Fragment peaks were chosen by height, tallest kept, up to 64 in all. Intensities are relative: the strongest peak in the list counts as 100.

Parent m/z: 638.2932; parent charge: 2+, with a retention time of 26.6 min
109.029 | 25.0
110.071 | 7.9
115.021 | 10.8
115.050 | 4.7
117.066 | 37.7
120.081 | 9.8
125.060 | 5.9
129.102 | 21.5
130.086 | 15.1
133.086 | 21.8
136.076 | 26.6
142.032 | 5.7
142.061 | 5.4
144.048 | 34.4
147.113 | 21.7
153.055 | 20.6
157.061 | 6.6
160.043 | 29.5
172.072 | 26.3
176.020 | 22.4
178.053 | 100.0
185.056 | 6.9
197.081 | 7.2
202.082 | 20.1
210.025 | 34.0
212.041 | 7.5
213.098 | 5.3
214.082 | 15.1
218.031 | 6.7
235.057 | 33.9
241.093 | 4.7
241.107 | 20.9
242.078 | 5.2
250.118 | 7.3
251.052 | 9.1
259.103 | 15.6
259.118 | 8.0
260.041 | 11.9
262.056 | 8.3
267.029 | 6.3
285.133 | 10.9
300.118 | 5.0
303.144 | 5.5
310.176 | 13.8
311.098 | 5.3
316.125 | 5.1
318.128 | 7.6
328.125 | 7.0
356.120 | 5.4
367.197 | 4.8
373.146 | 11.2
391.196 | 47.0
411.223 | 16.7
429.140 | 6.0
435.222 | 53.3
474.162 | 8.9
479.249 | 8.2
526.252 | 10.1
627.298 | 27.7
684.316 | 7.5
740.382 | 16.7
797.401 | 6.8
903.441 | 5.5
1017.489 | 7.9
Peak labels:
- y1 +K, 147.113
- y2 +Y, 310.176
- y3 +T, 411.223
- y4 +D, 526.252
- y5 +T, 627.298
- y6 +I, 740.382
- y7 +Y, 903.441
- y8 +N, 1017.489
- b2 +[Carbamidomethyl]-SN, 259.103
- b3 +N, 373.146
- y1-H2O, 129.102
- y1-NH3, 130.086
- b2-H2O, 241.093
- b2-NH3, 242.078
- b3-NH3, 356.120
- a1, 117.066
- int TDT-H2O, 300.118
- int TDT, 318.128
- int NYI, 391.196
- Y immonium, 136.076
Hits:
* [Carbamidomethyl]-SNNYITDTYK | 0.65
* other | 0.35
Neutral mass: 1274.572 Da

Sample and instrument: Species: Macrostomum lignano. Footprint, tail tissue or PNA pull-down proteins reduced (DTT), alkylated (iodoacetamide), digested with trypsin, chymotrypsin, V8, LysC or LysN, ZipTip C18 cleanup; nano-HPLC C18 column coupled to Q Exactive. Sample details: strain: DV1; material: adhesive footprints. The digest was prepared with trypsin. Setup: Q Exactive, HCD.